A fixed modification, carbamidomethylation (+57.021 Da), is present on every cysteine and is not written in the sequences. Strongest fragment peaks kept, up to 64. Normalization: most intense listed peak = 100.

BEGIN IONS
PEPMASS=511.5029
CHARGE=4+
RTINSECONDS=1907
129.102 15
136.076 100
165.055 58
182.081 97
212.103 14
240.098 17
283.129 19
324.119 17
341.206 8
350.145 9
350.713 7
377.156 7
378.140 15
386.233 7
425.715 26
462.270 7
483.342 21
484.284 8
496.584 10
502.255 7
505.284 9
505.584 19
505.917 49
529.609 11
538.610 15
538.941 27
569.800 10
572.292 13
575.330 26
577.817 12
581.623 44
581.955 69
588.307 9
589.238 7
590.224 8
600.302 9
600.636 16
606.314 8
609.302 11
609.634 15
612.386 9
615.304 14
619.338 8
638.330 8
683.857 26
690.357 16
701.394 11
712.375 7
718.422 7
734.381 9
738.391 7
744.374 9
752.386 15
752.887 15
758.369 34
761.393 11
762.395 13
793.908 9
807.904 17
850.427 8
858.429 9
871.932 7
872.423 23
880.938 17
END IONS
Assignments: 136.08 (Imm-Y) | 182.08 (y1) | 758.37 (b13-17(2+)) | 872.42 (b15-17(2+)) | 283.13 (y2) | 807.90 (b14-17(2+)) | 240.10 (b2-18) | 880.94 (b15(2+)) | 378.14 (b3-17) | 350.15 (int. HPD) | 590.22 (b5-17) | 638.33 (b11(2+)) | 589.24 (b5-18) | 377.16 (b3-18) | 871.93 (b15-18(2+))
Interpretation: QEHPDLARRTAQEVETY (confidence 60%)

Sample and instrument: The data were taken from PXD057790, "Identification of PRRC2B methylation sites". The sample analysed here came from Homo sapiens. The study asks whether arginines in the RG-rich regions of the human RNA-binding protein PRRC2B are methylated. HA-tagged PRRC2B was immunoprecipitated from transfected HEK 293T cells, digested with chymotrypsin and analysed by LC-MS/MS to map methylated arginines. Anti-HA immunoprecipitation from HEK 293T cells; S-trap digestion with chymotrypsin, reduction and alkylation, Oasis HLB cleanup; nanoAcquity nanoLC on Q Exactive Plus, DDA Top10; Proteome Discoverer search for arginine methylation. The sample: strain: HEK 293T; extract: chymotrypsin digest. Protease for the digest: chymotrypsin. Fragmentation was done with HCD.